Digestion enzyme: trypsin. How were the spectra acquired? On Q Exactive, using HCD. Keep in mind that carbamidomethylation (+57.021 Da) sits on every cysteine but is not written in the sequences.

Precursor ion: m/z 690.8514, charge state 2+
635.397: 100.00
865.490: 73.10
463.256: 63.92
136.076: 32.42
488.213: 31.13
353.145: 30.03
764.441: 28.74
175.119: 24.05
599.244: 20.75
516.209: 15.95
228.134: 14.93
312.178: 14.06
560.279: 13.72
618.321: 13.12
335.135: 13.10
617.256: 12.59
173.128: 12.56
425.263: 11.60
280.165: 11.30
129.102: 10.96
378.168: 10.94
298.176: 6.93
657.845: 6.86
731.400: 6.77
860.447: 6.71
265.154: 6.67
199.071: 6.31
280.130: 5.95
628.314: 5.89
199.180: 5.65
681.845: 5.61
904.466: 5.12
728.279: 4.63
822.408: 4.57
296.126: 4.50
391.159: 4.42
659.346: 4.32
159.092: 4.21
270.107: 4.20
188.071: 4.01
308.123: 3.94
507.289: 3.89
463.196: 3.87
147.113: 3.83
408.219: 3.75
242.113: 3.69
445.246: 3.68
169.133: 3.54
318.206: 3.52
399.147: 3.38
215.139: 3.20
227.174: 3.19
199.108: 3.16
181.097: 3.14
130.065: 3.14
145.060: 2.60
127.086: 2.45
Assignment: (-17.03)-QPSGYTEPILHR
Confidence: very strong, 99%
Modified residues: cyclisation to pyroglutamate on the N-terminus
Molecular formula: C62H93N17O19
Theoretical neutral mass: 1379.6834 Da
Error: +3.5 ppm
Intensity explained: 61%
Bond coverage: 8 of 11
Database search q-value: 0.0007
Precursor neutral mass: 1379.688 Da
Annotation: 175.119: y_1 | 312.178: y_2 | 425.263: y_3 | 635.397: y_5 | 764.441: y_6 | 865.490: y_7 | 296.126: b_3 | 353.145: b_4 | 516.209: b_5 | 617.256: b_6 | 335.135: b_4-H2O | 599.244: b_6-H2O | 181.097: a_2 | 488.213: a_5 | 681.845: parent-H2O++ | 145.060: internal SG | 199.180: internal IL-CO | 227.174: internal IL | 242.113: internal PSG | 308.123: internal SGY | 136.076: immonium Y